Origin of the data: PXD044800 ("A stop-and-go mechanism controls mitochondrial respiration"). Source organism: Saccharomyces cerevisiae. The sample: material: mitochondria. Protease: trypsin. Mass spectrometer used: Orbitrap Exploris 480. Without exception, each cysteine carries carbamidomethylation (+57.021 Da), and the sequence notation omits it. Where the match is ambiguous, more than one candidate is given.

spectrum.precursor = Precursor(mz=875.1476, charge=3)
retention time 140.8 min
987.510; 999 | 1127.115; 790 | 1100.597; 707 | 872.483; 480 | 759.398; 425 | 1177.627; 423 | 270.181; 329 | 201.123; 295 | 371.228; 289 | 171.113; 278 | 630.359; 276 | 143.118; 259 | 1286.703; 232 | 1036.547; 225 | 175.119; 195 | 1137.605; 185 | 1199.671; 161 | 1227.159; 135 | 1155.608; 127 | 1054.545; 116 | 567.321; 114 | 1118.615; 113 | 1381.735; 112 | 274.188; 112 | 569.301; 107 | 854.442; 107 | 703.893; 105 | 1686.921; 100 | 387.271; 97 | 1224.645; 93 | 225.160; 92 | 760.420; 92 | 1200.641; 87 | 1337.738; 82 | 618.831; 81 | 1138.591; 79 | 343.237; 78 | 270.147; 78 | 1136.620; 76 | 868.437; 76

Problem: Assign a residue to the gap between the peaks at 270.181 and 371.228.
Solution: That is a gap of 101.047, so it matches threonine (T) (residue mass 101.048).

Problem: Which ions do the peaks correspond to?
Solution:
143.118 a2
171.113 b2
175.119 y1
201.123 VT internal
270.181 b3
274.188 y2
343.237 a4
371.228 b4
387.271 y3
567.321 PVVRN[+0.9840] internal
630.359 y5
703.893 b14-18^2+
759.398 y6
872.483 y7
987.510 y8
1100.597 y9
1127.115 y20^2+
1177.627 y21^2+
1199.671 y10
1224.645 b12
1227.159 y22^2+
1286.703 y11
1337.738 b13

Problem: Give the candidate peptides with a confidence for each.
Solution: GLVTPVVRN[+0.9840]AESLSVLDIENEIVR
Est. probability: 85%

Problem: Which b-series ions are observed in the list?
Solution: b2, b3, b4, b12 and b13.

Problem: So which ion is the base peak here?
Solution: The peak at m/z 987.510 is assigned to y8, which represents the last 8 residues (DIENEIVR), charge 1+.

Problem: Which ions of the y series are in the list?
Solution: y1, y2, y3, y5, y6, y7, y8, y9, y10, y11, y20, y21 and y22.